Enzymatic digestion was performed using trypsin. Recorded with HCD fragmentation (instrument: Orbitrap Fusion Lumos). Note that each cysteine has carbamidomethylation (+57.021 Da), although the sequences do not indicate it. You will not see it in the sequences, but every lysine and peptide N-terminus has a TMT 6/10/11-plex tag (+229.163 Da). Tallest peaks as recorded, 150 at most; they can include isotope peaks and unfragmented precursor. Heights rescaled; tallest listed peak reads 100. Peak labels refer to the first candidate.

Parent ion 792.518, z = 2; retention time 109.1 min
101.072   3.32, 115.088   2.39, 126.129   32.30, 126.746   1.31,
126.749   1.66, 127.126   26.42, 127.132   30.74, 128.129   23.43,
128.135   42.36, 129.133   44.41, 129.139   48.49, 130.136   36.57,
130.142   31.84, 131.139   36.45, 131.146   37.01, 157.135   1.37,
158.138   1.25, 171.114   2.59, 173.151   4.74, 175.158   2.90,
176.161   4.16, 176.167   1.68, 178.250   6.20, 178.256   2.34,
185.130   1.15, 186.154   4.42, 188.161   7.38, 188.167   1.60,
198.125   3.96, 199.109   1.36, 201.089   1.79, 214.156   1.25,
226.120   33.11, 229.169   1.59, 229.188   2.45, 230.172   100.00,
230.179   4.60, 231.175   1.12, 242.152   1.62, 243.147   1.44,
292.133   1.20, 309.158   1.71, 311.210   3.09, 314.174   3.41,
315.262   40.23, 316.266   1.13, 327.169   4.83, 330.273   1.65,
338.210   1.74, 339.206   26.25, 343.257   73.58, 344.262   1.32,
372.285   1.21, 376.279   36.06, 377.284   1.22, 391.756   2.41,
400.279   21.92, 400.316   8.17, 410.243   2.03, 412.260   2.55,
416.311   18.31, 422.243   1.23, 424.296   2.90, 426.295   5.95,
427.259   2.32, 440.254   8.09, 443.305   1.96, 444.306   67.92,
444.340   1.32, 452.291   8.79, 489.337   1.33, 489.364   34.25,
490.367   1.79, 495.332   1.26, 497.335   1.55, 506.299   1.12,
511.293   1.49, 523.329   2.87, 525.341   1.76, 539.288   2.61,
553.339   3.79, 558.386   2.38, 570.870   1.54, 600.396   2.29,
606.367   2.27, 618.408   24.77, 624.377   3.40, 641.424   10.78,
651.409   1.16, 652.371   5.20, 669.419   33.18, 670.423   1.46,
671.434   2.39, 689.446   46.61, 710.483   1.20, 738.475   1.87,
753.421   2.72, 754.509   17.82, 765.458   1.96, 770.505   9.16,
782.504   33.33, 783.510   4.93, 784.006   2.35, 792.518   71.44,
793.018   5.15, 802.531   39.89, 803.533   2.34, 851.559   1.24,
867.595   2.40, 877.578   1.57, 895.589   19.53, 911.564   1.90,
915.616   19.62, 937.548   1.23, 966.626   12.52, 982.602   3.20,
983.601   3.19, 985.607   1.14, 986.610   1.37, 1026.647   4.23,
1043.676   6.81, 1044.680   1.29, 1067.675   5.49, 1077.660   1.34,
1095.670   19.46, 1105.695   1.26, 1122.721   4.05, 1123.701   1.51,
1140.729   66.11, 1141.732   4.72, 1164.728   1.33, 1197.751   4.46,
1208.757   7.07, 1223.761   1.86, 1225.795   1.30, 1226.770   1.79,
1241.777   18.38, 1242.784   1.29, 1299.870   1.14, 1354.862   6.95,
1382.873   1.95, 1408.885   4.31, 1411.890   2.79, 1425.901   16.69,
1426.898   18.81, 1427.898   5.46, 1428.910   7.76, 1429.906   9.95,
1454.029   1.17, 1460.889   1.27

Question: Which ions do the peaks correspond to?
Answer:
376.279: y1 +K
489.364: y2 +L
618.408: y3 +E
689.446: y4 +A
802.531: y5 +I
915.616: y6 +I
1043.676: y7 +Q
1140.729: y8 +P
570.870: y8²⁺
1241.777: y9 +T
343.257: b1 +L
444.306: b2 +T
669.419: b4 +PQ
782.504: b5 +I
895.589: b6 +I
966.626: b7 +A
1095.670: b8 +E
1208.757: b9 +L
600.396: y3-H2O
671.434: y4-H2O
1026.647: y7-NH3
1122.721: y8-H2O
1123.701: y8-NH3
1223.761: y9-H2O
426.295: b2-H2O
651.409: b4-H2O
877.578: b6-H2O
1077.660: b8-H2O
315.262: a1
416.311: a2
641.424: a4
754.509: a5
867.595: a6
1067.675: a8
792.518: p²⁺
157.135: internal IA-CO
171.114: internal TP-CO
185.130: internal IA
198.125: internal PQ-CO
199.109: internal TP
201.089: internal AE
214.156: internal QI-CO
226.120: internal PQ
242.152: internal QI
309.158: internal TPQ-H2O
314.174: internal IAE
327.169: internal TPQ
339.206: internal PQI
427.259: internal IIAE
440.254: internal TPQI
452.291: internal PQII
523.329: internal PQIIA
652.371: internal PQIIAE
101.072: Imm-Q
230.172: whole tag
126.129: tag reporter
127.126: tag reporter
127.132: tag reporter
128.129: tag reporter
128.135: tag reporter
129.133: tag reporter
129.139: tag reporter
130.136: tag reporter
130.142: tag reporter
131.139: tag reporter
131.146: tag reporter
231.175: whole tag M+1
316.266: a1 M+1
344.262: b1 M+1
377.284: y1 M+1
490.367: y2 M+1
670.423: b4 M+1
783.510: b5 M+1
793.018: p²⁺ M+1
803.533: y5 M+1
1044.680: y7 M+1
1141.732: y8 M+1
1242.784: y9 M+1

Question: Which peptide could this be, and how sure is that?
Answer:
- LTPQIIAELK, very high